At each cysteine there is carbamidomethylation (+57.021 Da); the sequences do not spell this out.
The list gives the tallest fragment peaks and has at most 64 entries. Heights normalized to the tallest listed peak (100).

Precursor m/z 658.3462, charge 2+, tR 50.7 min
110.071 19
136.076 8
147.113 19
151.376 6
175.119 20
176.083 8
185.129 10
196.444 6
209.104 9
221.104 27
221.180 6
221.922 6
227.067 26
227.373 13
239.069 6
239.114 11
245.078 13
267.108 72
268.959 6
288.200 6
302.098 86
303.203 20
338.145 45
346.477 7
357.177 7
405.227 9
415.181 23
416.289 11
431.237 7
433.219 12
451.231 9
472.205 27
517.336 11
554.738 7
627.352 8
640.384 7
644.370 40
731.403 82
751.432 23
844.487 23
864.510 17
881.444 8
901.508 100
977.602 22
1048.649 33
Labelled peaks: {"175.119": "y1", "288.200": "y2", "644.370": "y6", "731.403": "y7", "844.487": "y8", "901.508": "y9", "245.078": "b2", "302.098": "b3", "415.181": "b4", "472.205": "b5", "227.067": "b2-H2O", "357.177": "internal-SPTA"}
Matches: {"(+27.99)-DTGLGLSPTASLR": "85%", "something unlisted": "15%"}
Mods: formylation on the N-terminus | Precursor mass error: -0.1 ppm | Explained intensity: 48% | Bonds covered: 8 of 12 | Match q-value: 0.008 | Taxon: Bos taurus | Neutral mass: 1314.678 Da | Residues the ladder does not order: D1-T2, P8-S11

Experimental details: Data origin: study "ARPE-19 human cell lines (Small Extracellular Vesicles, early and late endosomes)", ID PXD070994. The sample was sourced from Homo sapiens. Protease: trypsin. Analysis was carried out on Q Exactive HF.